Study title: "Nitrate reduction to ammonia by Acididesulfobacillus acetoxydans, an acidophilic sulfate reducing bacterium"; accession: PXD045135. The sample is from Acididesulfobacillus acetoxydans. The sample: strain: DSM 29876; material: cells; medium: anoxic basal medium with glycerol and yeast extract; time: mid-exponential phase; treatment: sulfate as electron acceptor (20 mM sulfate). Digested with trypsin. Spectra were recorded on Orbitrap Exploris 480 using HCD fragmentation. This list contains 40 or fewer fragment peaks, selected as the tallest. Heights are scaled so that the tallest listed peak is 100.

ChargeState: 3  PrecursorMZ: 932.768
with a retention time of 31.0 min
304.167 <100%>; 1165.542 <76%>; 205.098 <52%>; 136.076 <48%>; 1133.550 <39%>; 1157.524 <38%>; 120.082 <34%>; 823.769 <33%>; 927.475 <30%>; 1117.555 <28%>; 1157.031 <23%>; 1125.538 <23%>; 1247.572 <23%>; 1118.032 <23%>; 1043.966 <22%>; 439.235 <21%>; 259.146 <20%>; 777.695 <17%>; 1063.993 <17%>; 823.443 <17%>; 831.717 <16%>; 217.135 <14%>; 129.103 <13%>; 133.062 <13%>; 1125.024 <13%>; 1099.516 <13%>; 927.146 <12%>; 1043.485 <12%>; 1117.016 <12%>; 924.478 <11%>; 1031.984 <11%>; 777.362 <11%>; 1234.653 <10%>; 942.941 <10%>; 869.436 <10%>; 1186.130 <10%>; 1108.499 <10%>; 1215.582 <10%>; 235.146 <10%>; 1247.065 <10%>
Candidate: FGVYPFGAEMVDRSNYKQIM[Oxidation]GADAN 50%; alternatively FGVYPFGAEM[Oxidation]VDRSNYKQIMGADAN 40%
The site of the modification is ambiguous.
Protein: Periplasmic binding protein domain (DEACI_2058, A0A8S0WFV9)
Annotation for the leading candidate: 133.06 y1; 1043.49 y19++; 1117.02 y20++; 1165.54 y21++; 1247.07 y22++; 831.72 y22+++; 205.10 b2; 304.17 b3; 1099.52 b10; 1108.50 y10-H2O; 1133.55 y21-CH4SO++; 1157.03 y21-NH3++; 120.08 immonium F; 136.08 immonium Y; 1157.52 y21-NH3++ isotope; 1247.57 y22++ isotope